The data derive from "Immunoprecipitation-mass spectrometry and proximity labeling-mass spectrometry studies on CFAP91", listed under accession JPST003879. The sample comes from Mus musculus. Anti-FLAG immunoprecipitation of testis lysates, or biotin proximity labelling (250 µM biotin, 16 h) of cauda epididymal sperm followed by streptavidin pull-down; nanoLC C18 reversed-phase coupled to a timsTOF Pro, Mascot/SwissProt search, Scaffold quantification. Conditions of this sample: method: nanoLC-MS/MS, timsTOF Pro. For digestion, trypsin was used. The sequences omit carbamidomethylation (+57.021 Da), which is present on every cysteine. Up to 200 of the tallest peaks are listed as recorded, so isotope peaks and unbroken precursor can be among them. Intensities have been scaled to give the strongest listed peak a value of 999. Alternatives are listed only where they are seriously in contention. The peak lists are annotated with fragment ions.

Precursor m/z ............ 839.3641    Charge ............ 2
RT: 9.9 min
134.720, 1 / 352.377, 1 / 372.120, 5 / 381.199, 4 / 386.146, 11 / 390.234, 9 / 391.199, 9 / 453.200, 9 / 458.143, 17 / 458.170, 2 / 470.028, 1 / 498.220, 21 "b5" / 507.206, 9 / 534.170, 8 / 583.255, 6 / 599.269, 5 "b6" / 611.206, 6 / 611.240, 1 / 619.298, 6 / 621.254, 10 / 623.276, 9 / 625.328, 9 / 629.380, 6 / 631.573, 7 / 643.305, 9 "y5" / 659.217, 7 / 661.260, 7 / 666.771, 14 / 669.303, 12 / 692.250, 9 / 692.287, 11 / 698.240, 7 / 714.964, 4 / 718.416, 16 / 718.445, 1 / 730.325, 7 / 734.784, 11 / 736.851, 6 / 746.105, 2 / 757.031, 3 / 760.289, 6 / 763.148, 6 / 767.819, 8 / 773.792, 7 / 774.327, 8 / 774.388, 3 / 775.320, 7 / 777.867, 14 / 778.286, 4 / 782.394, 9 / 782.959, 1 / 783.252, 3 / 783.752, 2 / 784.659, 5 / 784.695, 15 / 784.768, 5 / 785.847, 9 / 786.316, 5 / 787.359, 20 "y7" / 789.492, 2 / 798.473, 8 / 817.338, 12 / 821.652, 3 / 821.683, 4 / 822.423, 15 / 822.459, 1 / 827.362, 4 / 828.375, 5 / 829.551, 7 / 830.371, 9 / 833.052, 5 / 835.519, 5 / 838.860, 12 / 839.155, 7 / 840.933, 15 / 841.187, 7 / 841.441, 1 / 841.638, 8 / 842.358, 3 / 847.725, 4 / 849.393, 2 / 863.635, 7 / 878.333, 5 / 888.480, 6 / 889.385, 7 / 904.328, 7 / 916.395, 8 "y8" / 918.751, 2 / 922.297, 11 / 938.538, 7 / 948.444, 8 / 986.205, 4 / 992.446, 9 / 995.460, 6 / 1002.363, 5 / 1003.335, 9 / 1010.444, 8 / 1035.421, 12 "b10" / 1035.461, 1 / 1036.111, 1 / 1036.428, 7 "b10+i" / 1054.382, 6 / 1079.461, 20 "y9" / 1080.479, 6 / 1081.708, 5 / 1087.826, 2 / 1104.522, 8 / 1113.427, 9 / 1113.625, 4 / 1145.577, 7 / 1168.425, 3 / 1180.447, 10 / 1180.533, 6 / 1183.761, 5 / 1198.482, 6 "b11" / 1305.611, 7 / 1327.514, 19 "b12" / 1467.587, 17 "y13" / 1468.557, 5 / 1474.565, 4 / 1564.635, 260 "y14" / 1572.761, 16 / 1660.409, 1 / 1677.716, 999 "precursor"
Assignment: LPN[+0.9840]GDTYEGSYEFGK - high, 95%
Modified residues: deamidation on N3 | Mass error: -4.1 ppm | Matched intensity: 66% | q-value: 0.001 | Protein's organism: Mus musculus | Order not fixed by the main ion series: N3-D5, G9-S10, F13-K15